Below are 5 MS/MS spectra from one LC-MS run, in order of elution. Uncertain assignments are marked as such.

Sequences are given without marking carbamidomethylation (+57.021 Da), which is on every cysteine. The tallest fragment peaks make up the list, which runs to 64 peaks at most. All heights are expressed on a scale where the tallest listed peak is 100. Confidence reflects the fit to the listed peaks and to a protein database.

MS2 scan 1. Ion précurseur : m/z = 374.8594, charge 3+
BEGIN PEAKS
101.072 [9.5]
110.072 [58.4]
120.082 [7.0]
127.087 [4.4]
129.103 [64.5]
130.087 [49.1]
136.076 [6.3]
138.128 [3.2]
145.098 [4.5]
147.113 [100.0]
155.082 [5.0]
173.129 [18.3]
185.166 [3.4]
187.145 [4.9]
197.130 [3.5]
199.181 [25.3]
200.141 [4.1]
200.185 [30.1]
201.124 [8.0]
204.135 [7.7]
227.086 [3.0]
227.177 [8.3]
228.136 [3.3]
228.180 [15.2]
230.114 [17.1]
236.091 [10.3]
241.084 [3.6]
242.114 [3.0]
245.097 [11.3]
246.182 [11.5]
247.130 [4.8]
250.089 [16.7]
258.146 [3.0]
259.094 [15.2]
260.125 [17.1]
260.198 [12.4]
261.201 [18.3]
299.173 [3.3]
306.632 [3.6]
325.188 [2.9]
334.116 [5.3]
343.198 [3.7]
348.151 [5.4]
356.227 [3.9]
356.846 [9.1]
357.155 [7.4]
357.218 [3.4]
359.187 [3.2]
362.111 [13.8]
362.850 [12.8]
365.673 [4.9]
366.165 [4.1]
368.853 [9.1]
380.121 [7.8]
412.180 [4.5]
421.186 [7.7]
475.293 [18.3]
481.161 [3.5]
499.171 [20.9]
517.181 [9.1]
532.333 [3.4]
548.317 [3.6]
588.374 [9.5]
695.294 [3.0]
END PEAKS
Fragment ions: 147.113: y1 | 204.135: y2 | 129.103: y1-H2O | 130.087: y1-NH3 | 368.853: prec-H2O^3+ | 325.188: int. QTI-H2O | 343.198: int. QTI | 101.072: immonium Q | 110.072: immonium H
What it could be:
  [+43.0058]-THQTIHTGGK (less likely, 30%)

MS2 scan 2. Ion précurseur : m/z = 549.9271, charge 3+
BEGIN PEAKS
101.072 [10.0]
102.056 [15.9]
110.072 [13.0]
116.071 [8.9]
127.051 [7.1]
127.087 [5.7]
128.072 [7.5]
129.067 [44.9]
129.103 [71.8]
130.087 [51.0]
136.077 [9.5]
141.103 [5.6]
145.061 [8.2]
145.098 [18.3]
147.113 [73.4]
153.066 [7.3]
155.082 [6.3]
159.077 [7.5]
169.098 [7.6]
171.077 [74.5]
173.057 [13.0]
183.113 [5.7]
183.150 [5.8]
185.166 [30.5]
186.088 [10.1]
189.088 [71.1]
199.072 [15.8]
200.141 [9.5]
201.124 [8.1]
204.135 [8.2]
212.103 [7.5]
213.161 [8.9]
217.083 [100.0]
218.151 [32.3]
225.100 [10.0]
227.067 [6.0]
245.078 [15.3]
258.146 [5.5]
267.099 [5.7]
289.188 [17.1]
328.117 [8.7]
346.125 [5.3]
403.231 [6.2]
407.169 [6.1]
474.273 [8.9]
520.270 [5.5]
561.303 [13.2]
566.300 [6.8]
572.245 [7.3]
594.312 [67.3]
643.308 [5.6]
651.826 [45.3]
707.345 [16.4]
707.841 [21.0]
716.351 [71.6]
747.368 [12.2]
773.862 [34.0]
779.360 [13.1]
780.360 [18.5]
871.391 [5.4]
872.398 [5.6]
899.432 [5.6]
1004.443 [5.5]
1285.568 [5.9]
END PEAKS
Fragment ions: 147.113: y1 | 218.151: y2 | 289.188: y3 | 145.098: y3^2+ | 403.231: y4 | 474.273: y5 | 561.303: y6 | 747.368: y8 | 594.312: y12^2+ | 651.826: y13^2+ | 716.351: y14^2+ | 773.862: y15^2+ | 217.083: b2 | 346.125: b3 | 129.103: y1-H2O | 130.087: y1-NH3 | 200.141: y2-H2O | 201.124: y2-NH3 | 643.308: y13-NH3^2+ | 707.345: y14-H2O^2+ | 707.841: y14-NH3^2+ | 199.072: b2-H2O | 328.117: b3-H2O | 189.088: a2 | 145.061: int. N[+0.9840]G-CO | 159.077: int. SA | 173.057: int. N[+0.9840]G | 186.088: int. AN | 227.067: int. DE-H2O | 245.078: int. DE | 102.056: immonium E
What it could be:
  TDEN[+0.9840]GNRLGESANAAK (almost certain, 98%)
Intensity explained: 69%; Cleavages seen: 11 of 15; From protein: Sideroflexin-1 (SFXN1, Q9H9B4); Protein's organism: Homo sapiens

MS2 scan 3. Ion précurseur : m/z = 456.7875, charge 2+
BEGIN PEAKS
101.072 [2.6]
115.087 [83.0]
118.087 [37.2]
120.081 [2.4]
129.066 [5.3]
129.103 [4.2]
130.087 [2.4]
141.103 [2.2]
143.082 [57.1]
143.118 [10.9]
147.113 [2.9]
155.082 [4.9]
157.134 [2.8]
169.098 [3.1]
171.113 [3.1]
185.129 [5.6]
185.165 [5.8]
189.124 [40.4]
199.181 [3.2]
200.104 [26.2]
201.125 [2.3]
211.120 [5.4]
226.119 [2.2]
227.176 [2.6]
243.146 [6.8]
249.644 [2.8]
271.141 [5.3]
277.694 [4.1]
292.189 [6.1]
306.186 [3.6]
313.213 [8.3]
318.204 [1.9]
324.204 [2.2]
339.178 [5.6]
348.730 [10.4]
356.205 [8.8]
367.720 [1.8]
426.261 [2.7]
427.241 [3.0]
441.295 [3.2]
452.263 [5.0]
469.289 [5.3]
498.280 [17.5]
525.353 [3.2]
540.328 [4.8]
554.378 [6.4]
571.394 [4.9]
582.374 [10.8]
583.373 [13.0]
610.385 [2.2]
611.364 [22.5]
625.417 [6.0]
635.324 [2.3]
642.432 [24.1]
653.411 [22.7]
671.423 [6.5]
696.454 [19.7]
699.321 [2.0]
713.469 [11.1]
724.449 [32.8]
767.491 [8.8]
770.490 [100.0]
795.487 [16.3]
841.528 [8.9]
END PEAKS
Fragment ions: 118.087: y1 | 189.124: y2 | 571.394: y5 | 642.432: y6 | 713.469: y7 | 770.490: y8 | 841.528: y9 | 143.082: b2 | 200.104: b3 | 271.141: b4 | 498.280: b6 | 249.644: b6^2+ | 611.364: b7 | 306.186: b7^2+ | 724.449: b8 | 795.487: b9 | 171.113: y2-H2O | 115.087: a2 | 243.146: a4 | 583.373: a7 | 696.454: a8 | 767.491: a9 | 101.072: int. AG-CO | 129.066: int. AG | 157.134: int. IA-CO | 185.129: int. IA | 199.181: int. II-CO | 227.176: int. II | 356.205: int. GAAR
What it could be:
  AAGAARIIAV (almost certain, 99%)
Intensity explained: 77%; Cleavages seen: 9 of 9

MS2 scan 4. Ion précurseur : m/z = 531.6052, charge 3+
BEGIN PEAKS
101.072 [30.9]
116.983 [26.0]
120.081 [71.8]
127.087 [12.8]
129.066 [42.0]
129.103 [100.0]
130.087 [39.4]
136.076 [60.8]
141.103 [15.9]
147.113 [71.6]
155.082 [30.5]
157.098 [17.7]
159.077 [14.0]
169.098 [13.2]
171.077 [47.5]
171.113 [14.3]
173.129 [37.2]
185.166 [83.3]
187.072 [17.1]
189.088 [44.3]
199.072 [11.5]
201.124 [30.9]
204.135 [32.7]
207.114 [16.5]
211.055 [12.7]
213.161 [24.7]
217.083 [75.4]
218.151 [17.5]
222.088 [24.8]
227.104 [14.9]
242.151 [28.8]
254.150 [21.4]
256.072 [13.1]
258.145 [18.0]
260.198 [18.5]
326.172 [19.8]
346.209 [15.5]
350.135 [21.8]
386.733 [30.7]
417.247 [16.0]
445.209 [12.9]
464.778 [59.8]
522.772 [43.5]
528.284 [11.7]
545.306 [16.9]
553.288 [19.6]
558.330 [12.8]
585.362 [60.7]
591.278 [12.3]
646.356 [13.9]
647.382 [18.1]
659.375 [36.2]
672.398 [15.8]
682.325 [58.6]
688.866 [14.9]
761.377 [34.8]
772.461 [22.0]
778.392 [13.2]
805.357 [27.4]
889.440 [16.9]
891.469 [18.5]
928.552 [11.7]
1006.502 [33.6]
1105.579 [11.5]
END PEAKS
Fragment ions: 147.113: y1 | 778.392: y6 | 891.469: y7 | 1006.502: y8 | 1105.579: y9 | 553.288: y9^2+ | 688.866: y12^2+ | 217.083: b2 | 129.103: y1-H2O | 130.087: y1-NH3 | 258.145: y2-H2O | 199.072: b2-H2O | 189.088: a2
What it could be:
  TDASLVDLNTRMEK (highly likely, 90%)
Intensity explained: 25%; Cleavages seen: 6 of 13; From protein: Mitochondrial amidoxime reducing component 2 (MTARC2, Q969Z3); Protein's organism: Homo sapiens

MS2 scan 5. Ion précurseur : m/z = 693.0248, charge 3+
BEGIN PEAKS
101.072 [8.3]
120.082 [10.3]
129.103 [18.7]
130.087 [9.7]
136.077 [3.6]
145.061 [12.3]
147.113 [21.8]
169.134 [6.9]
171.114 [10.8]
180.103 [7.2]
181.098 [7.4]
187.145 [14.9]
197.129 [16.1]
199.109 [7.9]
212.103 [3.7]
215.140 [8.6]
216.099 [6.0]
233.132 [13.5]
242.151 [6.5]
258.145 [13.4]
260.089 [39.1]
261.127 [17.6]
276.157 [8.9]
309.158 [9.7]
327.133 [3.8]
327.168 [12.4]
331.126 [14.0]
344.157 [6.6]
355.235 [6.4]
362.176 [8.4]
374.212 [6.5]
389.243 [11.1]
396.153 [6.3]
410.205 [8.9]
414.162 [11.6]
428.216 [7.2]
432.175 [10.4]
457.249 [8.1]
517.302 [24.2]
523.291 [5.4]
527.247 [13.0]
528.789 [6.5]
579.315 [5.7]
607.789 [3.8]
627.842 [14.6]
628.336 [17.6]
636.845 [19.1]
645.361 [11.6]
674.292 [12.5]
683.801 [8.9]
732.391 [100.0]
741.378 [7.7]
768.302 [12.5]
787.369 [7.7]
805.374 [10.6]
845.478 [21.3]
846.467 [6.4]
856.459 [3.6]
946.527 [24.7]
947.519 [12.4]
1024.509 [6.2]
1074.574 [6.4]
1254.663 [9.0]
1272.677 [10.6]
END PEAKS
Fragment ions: 147.113: y1 | 276.157: y2 | 389.243: y3 | 517.302: y5 | 645.361: y6 | 732.391: y7 | 845.478: y8 | 946.527: y9 | 1074.574: y10 | 1272.677: y12 | 636.845: y12^2+ | 145.061: b2 | 260.089: b3 | 331.126: b4 | 432.175: b5 | 805.374: b8 | 129.103: y1-H2O | 130.087: y1-NH3 | 258.145: y2-H2O | 628.336: y6-NH3 | 528.789: y10-H2O^2+ | 579.315: y11-H2O^2+ | 1254.663: y12-H2O | 627.842: y12-H2O^2+ | 414.162: b5-H2O | 527.247: b6-H2O | 674.292: b7-H2O | 741.378: b8-CH4SO | 787.369: b8-H2O | 171.114: int. PT-CO | 181.098: int. PT-H2O | 187.145: int. TL-CO | 197.129: int. TL-H2O | 199.109: int. PT | 215.140: int. TL | 216.099: int. SQ | 233.132: int. LM[+15.9949]-CO | 242.151: int. GAI | 261.127: int. LM[+15.9949] | 309.158: int. PTQ-H2O | 327.168: int. PTQ | 344.157: int. SQGA | 362.176: int. TLM[+15.9949] | 374.212: int. LM[+15.9949]L | 428.216: int. PTQT | 101.072: immonium Q
What it could be:
  SGDATLM[+15.9949]LPTQTISQGAIEK (almost certain, 99%)
Intensity explained: 84%; Cleavages seen: 14 of 19; From protein: Carbamoyl-phosphate synthase [ammonia], mitochondrial (CPS1, P31327); Protein's organism: Homo sapiens

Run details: This one is from Homo sapiens. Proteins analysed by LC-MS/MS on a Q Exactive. Sample details: method: Q Exactive, LC-MS/MS. Fragmented by HCD.